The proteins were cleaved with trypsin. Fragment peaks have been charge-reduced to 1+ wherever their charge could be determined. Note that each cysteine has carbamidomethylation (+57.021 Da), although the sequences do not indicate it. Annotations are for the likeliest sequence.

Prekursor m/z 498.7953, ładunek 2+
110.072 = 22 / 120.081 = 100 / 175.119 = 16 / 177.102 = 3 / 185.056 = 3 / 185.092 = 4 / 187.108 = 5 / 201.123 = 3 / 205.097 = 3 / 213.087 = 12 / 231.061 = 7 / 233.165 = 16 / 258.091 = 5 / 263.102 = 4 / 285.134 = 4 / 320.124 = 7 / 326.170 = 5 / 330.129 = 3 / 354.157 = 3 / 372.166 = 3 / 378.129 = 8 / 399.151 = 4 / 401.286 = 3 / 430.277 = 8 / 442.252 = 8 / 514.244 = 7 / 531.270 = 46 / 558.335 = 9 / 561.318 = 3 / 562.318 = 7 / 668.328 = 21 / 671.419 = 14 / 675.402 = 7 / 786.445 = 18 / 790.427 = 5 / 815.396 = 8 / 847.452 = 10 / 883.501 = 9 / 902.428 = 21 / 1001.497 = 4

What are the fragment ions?
- 175.12: y1+
- 430.28: y4+
- 558.34: y5+
- 671.42: y6+
- 786.45: y7+
- 883.50: y8+
- 442.25: y8++
- 326.17: b3+

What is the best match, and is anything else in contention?
1) IPDLQALAR (99%)

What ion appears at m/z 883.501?
Identity of m/z 883.501: y8+ - the last 8 residues (PDLQALAR), charge 1+.

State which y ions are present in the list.
y1, y4, y5, y6, y7 and y8.